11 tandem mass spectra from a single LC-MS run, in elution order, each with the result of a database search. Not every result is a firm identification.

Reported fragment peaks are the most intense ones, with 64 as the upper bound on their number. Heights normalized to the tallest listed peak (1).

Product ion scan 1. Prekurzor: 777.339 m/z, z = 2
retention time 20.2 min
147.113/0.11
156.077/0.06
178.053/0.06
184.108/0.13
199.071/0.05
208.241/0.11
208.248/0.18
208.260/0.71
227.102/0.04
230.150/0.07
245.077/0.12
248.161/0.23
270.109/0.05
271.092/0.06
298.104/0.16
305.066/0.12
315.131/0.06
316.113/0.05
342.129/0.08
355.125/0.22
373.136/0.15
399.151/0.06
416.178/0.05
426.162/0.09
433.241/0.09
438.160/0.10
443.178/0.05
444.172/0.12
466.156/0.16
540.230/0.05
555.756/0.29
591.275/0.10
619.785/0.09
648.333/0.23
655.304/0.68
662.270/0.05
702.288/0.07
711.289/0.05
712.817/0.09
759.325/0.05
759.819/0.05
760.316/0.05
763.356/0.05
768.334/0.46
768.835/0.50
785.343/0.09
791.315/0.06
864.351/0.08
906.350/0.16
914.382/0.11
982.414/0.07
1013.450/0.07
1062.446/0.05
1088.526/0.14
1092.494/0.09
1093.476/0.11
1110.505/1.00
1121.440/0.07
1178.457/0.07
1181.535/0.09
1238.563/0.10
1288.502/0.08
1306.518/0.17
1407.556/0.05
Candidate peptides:
#1 EDAGAPVEDSQGQTK plus a sodium ion in place of a proton (+21.982 Da), site not determined (confidence 90%)
Labelled peaks: y1 147.113, y2-H2O 230.150, b2 245.077, y2 248.161, b3-H2O 298.104, internal DAGA 315.131, b3 316.113, b4-H2O 355.125, b4 373.136, a5 416.178, b5-H2O 426.162, y4 433.241, b5 444.172, y10 2+ 555.756, y11 2+ 591.275, y12 2+ 619.785, y6 648.333, y13 2+ 655.304, y14 2+ 712.817, y7 763.356, p-H2O 2+ 768.334, p-H2O 2+ iso1 768.835, b8 791.315, b9 906.350, y8 914.382, y9 1013.450, y10-H2O 1092.494, y10-NH3 1093.476, y10 1110.505, b11 1121.440, b12 1178.457, y11 1181.535, y12 1238.563, b13-H2O 1288.502, b13 1306.518, b14 1407.556

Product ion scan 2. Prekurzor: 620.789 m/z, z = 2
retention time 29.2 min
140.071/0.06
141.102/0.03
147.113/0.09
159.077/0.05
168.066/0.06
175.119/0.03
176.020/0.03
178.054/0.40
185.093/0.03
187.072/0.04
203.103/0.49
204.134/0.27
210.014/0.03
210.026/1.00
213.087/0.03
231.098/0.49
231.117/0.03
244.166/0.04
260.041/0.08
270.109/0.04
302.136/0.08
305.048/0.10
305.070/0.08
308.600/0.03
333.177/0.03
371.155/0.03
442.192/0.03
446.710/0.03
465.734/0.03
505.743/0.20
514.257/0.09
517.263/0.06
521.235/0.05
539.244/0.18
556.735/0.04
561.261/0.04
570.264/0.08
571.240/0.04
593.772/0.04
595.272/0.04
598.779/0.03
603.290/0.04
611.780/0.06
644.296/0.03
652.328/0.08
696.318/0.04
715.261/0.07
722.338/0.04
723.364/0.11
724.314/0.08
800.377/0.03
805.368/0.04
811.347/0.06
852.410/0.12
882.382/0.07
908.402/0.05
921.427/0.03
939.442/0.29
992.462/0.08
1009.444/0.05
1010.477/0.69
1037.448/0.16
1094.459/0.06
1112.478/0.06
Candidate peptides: unassigned

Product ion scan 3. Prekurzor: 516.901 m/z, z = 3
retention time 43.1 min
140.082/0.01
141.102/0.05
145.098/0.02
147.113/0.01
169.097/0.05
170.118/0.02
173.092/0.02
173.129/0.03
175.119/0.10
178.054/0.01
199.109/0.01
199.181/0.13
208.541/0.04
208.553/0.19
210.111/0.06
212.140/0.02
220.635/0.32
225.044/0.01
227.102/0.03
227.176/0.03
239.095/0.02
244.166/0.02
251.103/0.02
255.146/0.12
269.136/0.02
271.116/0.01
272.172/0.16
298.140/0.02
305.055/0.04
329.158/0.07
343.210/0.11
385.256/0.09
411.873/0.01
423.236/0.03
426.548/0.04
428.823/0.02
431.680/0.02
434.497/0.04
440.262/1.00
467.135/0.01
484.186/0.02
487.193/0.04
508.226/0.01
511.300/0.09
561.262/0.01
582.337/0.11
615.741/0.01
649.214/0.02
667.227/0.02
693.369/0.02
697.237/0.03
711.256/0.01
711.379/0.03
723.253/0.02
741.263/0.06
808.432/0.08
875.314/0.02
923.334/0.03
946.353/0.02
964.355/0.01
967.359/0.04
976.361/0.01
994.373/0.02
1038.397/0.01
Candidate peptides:
#1 ILTGSSEPEAAPAPR and an iron(III) ion in place of three protons (+52.911 Da), position not fixed by the fragments (confidence 90%)
Labelled peaks: internal AP-CO 141.102, internal AP 169.097, y1 175.119, internal PE-CO 199.109, a2 199.181, y4 2+ 220.635, internal PE 227.102, b2 227.176, y2-NH3 255.146, y2 272.172, internal PEA 298.140, y3 343.210, y4-NH3 423.236, y4 440.262, y5 511.300, y6 582.337, y7-H2O 693.369, y7 711.379, b7-H2O 723.253, b7 741.263, y8 808.432, b9 967.359, b10 1038.397

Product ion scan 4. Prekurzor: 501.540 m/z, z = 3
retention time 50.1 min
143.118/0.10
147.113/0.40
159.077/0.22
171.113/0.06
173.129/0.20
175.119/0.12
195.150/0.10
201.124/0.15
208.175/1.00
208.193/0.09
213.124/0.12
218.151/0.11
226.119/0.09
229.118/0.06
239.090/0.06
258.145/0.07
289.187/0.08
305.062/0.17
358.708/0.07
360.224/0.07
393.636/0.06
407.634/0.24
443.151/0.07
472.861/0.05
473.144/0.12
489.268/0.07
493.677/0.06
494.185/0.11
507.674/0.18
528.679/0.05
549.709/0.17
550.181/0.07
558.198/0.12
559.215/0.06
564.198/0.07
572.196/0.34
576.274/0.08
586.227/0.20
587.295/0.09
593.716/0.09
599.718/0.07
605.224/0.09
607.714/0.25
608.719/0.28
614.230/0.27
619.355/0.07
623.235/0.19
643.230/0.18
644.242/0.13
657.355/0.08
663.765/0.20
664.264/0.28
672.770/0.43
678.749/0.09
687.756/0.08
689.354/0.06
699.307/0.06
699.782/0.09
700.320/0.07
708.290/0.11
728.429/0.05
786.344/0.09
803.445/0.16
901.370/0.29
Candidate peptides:
#1 SAVEEMEAEEAAAK plus a calcium ion in place of two protons (+37.947 Da), site not determined (confidence 90%)
Labelled peaks: y1 147.113, b2 159.077, y2-NH3 201.124, y2 218.151, b3 258.145, y3 289.187, y4 360.224, y5 489.268, y11-H2O 2+ 614.230, y11 2+ 623.235, y12-H2O 2+ 663.765, y12-H2O 2+ iso1 664.264, y12 2+ 672.770, y7 689.354, y13 2+ 708.290

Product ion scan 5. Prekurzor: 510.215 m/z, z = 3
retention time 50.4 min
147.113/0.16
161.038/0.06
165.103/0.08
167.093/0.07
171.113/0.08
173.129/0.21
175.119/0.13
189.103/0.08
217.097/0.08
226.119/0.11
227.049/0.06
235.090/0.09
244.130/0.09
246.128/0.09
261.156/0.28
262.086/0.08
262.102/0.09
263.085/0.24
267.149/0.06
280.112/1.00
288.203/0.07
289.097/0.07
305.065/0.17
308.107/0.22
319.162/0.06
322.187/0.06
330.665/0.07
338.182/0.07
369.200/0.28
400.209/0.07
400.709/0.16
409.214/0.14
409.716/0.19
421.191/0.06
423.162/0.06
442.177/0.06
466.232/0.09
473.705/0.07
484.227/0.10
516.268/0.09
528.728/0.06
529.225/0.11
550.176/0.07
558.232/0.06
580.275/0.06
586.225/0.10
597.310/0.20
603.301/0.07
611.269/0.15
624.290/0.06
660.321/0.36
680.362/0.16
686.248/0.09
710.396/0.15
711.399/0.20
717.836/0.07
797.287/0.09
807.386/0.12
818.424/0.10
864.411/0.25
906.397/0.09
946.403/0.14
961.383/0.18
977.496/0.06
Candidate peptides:
#1 C(cam)FFQGDH(cam)GFDNK (confidence 30%)
#2 none of these (confidence 70%)
Labelled peaks: y1 147.113, y2-NH3 244.130, y2 261.156, a2 280.112, b2 308.107, y8 2+ 473.705, y9-H2O 2+ 528.728, y9-NH3 2+ 529.225, y5 580.275, y10 2+ 611.269, y8 946.403

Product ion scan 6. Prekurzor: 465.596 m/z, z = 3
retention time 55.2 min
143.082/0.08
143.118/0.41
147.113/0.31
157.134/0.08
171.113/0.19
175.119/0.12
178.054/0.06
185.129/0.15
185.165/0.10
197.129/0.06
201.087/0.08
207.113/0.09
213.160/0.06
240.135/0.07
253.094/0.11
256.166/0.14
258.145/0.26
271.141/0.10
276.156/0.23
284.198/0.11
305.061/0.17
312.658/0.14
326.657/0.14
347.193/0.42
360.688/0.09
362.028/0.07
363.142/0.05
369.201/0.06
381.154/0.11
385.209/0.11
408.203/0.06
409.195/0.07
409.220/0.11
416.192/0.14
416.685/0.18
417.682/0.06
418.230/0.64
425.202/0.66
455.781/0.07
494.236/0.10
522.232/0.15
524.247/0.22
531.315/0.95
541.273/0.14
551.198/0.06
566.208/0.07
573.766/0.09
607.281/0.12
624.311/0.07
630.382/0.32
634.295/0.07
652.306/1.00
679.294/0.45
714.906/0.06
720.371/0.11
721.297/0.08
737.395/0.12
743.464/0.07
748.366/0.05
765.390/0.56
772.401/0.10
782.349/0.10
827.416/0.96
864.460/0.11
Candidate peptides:
#1 TLH(cam)DQLVLAAEK (confidence 40%)
#2 (cam)-TLHDQLVLAAEK (confidence 35%)
#3 none of these (confidence 25%)
The peaks do not settle the modification site.
Labelled peaks under the best match: internal AA 143.082, y1 147.113, internal LA-CO 157.134, internal LA 185.129, internal LV-CO 185.165, b2-H2O 197.129, internal AE 201.087, internal LV 213.160, internal LAA 256.166, y2-H2O 258.145, y2 276.156, internal VLA 284.198, b5 2+ 326.657, y3 347.193, internal LAAE 385.209, b3 409.220, y4 418.230, b4 524.247, y5 531.315, a5 624.311, y6 630.382, b5-H2O 634.295, b5 652.306, a6 737.395, y7 743.464, b6-NH3 748.366, b6 765.390, b7 864.460

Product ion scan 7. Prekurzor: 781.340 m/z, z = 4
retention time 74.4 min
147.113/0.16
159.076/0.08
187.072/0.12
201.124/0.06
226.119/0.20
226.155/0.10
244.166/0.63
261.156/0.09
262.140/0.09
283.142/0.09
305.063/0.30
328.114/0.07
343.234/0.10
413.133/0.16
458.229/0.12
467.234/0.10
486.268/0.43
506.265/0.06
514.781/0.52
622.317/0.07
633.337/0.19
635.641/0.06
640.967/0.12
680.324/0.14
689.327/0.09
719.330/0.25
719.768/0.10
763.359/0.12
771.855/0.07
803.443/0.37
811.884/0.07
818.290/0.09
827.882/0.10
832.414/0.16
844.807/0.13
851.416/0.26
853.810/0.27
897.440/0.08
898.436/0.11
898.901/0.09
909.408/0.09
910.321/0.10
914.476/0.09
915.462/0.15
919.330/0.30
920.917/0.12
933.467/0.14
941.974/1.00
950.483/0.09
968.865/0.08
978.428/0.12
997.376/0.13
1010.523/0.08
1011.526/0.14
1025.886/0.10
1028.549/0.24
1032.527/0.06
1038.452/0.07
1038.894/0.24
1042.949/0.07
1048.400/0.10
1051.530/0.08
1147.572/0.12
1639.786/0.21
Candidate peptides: no peptide assigned

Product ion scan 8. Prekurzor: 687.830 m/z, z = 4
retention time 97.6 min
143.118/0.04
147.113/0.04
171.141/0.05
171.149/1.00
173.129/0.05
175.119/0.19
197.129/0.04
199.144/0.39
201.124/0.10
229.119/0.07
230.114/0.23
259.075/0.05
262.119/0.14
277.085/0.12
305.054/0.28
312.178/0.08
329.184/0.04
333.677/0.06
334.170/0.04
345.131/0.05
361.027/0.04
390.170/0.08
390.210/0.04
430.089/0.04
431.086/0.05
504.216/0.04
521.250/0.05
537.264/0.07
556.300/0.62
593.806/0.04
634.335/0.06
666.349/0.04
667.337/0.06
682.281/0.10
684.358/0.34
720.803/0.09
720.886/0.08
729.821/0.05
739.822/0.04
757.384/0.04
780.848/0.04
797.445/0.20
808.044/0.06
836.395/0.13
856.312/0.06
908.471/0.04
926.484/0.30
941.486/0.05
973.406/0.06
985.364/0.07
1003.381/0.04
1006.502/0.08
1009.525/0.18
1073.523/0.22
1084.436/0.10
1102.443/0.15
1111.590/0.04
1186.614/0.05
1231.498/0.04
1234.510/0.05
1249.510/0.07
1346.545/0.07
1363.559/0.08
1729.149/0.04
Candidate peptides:
#1 VVESGDQDHSFVFNIM(ox)EIQPFHR isolated at M+1 (confidence 90%)
Labelled peaks: a2 171.149, y1 175.119, b2 199.144, internal VE-CO 201.124, internal VE 229.119, internal M(ox)E-H2O 259.075, internal FN 262.119, internal M(ox)E 277.085, y2 312.178, y5-NH3 2+ 334.170, internal IM(ox)E 390.170, internal NIM(ox)E 504.216, y8 2+ 537.264, y4 556.300, y9 2+ 593.806, y5-NH3 667.337, y5 684.358, y6 797.445, y7-H2O 908.471, y7 926.484, y8-CH4SO 1009.525, y8 1073.523, y9 1186.614

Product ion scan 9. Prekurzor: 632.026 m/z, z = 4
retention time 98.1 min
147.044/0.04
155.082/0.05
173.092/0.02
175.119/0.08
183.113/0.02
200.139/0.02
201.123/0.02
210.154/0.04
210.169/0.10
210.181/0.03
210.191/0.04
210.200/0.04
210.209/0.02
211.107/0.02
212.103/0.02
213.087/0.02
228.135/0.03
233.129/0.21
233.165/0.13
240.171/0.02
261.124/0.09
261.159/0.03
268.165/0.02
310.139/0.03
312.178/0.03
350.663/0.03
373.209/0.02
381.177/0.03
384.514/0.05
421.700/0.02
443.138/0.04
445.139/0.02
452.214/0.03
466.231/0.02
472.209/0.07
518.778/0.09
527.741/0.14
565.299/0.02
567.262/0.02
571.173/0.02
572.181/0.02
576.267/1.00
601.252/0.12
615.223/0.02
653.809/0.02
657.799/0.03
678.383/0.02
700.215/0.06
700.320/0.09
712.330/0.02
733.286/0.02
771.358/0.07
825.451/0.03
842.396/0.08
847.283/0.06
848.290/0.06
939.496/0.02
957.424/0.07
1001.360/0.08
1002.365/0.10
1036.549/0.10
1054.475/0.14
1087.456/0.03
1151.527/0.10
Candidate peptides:
#1 LFQEEFPGIPYPPDAAVEC(cam)HR with an iron(III) ion in place of three protons (+52.911 Da); the site is not settled (confidence 90%)
Labelled peaks: internal PG 155.082, y1 175.119, internal PD 213.087, internal PY-CO 233.129, a2 233.165, internal PY 261.124, b2 261.159, internal PGI 268.165, internal PPD 310.139, y2 312.178, y5 2+ 350.663, internal PPDA 381.177, y10 3+ 384.514, y7 2+ 421.700, internal PPDAA 452.214, y3 472.209, y9 2+ 527.741, y10-H2O 2+ 567.262, b4 571.173, y10 2+ 576.267, y4 601.252, y11 2+ 657.799, b5 700.215, y5 700.320, y6 771.358, y7 842.396, b6 847.283, b6 iso1 848.290, y8 957.424, b8 1001.360, b8 iso1 1002.365, y9 1054.475, y10 1151.527

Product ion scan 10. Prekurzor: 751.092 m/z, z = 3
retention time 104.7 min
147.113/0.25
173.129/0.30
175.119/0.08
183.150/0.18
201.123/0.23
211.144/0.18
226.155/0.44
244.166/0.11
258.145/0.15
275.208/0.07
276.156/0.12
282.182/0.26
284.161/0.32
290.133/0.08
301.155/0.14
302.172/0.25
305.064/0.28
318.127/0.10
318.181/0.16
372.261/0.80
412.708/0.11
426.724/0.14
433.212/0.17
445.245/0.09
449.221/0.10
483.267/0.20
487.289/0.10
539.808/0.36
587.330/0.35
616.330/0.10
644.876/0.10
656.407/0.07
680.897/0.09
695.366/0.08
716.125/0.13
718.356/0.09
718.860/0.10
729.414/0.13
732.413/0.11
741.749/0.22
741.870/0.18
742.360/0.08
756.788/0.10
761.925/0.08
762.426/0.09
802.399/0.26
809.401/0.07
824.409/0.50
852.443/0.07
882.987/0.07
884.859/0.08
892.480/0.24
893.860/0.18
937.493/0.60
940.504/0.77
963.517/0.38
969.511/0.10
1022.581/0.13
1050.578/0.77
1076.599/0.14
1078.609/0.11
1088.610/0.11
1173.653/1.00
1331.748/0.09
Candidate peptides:
#1 M(ox)LRPLNE(-h2o)LLPLAYIEDPKK (confidence 80%)
#2 none of these (confidence 20%)
Labelled peaks: y1 147.113, internal PL-CO 183.150, internal PL 211.144, internal PK 226.155, y2 275.208, internal PLA 282.182, y3 372.261, b7 2+ 426.724, internal PLAY 445.245, b8 2+ 483.267, y4 487.289, b9 2+ 539.808, y10 2+ 587.330, y5 616.330, b11 2+ 644.876, y6 729.414, b13 2+ 761.925, b13 2+ iso1 762.426, b7 852.443, b15 2+ 882.987, y7 892.480, b16 2+ 940.504, y8 963.517, y9 1076.599, b9 1078.609, y10 1173.653

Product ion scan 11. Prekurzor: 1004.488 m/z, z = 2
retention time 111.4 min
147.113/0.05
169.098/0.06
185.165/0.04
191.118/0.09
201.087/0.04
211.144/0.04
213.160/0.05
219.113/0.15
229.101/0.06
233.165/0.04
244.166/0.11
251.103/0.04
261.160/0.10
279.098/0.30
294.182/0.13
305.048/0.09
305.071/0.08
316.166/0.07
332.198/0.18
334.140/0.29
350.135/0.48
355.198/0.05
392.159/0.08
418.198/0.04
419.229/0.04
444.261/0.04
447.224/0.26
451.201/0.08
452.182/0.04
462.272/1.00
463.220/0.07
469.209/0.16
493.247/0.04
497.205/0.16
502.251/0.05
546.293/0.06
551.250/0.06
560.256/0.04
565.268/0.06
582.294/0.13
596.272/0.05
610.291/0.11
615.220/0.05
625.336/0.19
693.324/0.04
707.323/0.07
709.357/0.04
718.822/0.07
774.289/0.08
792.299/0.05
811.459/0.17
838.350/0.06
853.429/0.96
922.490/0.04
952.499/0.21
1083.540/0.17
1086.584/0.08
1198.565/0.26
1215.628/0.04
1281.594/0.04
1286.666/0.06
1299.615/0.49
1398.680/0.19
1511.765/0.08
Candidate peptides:
#1 YDAFLVTN(deam)MVPMYPAFK (confidence 99%)
Labelled peaks: y1 147.113, internal PA 169.098, internal LV-CO 185.165, internal AF-CO 191.118, internal LV 213.160, internal AF 219.113, internal PM 229.101, internal FL-CO 233.165, a2 251.103, internal FL 261.160, b2 279.098, y2 294.182, internal PAF 316.166, internal AFL 332.198, internal DAF 334.140, b3 350.135, y4-H2O 444.261, internal DAFL 447.224, y4 462.272, a4 469.209, b4 497.205, internal PMYPA 560.256, a5 582.294, b5 610.291, y5 625.336, internal PMYPAF 707.323, b6 709.357, y7 853.429, y8 952.499, y9 1083.540, y10 1198.565, y11-H2O 1281.594, y11 1299.615, y12 1398.680, y13 1511.765

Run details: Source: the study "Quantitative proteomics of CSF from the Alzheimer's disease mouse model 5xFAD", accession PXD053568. The biological source of the sample is Mus musculus. Conditions of this sample: material: cerebrospinal fluid. The protease used was trypsin. Instrument = Q Exactive HF; fragmentation = HCD.